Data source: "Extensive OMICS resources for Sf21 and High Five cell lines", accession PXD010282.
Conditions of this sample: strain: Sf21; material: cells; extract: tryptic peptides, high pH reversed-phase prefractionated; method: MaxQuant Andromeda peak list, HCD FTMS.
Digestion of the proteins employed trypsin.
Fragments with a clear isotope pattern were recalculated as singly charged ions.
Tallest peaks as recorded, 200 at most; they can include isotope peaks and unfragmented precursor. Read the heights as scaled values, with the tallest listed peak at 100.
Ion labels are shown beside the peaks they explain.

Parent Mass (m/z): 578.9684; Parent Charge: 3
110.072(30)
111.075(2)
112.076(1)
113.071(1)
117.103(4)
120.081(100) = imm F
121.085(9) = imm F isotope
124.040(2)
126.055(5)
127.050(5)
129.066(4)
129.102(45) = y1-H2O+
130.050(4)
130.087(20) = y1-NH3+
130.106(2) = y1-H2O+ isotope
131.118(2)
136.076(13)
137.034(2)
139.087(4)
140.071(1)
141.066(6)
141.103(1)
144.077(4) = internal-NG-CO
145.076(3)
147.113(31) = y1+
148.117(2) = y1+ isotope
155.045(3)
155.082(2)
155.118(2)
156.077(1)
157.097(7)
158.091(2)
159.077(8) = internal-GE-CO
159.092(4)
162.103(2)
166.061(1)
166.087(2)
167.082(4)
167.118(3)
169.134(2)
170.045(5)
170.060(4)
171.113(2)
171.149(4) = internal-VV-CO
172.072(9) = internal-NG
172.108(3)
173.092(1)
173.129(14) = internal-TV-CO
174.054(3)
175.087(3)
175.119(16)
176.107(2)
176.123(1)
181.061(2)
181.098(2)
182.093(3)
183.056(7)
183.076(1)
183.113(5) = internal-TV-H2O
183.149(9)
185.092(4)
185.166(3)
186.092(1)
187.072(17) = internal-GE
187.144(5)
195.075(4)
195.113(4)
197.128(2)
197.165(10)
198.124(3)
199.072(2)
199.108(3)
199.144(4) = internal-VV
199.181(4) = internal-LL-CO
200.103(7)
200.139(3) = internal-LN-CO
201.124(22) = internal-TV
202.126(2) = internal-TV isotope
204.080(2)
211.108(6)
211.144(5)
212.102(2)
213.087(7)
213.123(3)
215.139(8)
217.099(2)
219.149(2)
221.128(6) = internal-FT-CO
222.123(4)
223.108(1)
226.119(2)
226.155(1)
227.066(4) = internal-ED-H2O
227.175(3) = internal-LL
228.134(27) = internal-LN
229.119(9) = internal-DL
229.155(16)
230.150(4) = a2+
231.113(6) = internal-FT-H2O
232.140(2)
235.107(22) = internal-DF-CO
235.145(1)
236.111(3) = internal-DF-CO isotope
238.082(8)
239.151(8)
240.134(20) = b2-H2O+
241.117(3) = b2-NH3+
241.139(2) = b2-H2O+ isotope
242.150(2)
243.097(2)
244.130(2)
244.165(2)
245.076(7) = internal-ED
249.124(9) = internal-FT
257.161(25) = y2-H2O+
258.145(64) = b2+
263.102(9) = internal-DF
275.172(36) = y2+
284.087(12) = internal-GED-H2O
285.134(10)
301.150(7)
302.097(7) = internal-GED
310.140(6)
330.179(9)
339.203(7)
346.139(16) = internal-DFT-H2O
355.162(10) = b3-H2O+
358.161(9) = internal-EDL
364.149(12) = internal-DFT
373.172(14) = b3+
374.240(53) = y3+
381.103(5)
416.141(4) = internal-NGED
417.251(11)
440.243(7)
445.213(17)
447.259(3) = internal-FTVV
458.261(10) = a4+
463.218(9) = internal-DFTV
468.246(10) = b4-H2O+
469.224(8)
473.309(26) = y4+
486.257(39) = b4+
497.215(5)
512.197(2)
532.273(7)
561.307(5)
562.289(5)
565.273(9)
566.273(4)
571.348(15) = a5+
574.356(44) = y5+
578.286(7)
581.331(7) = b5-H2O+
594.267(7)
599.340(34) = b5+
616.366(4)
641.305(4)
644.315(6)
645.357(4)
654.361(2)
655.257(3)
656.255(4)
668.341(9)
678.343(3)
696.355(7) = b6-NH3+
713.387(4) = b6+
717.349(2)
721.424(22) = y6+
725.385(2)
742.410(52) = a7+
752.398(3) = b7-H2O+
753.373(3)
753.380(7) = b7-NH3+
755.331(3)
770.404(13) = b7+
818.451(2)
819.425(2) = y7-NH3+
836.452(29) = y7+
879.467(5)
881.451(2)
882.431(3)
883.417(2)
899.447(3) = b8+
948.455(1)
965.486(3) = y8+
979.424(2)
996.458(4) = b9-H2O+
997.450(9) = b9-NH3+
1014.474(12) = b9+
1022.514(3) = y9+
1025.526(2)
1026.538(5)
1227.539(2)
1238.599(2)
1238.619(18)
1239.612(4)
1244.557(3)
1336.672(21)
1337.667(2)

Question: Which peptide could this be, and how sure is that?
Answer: KEDLLNGEDFTVVQK (confidence 0.99)

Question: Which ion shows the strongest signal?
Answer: What appears at m/z 120.081 is imm F, namely the immonium ion of phenylalanine.

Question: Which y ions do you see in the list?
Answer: y1, y2, y3, y4, y5, y6, y7, y8 and y9.

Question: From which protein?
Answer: RNA exonuclease 4 (LOC118280973, A0A9R0ETW4, Spodoptera frugiperda), residues 224 to 238 (other genes whose proteins hold it: 1).

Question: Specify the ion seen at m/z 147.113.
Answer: The signal at m/z 147.113 is annotated y1+: the last residue (K), charge 1+.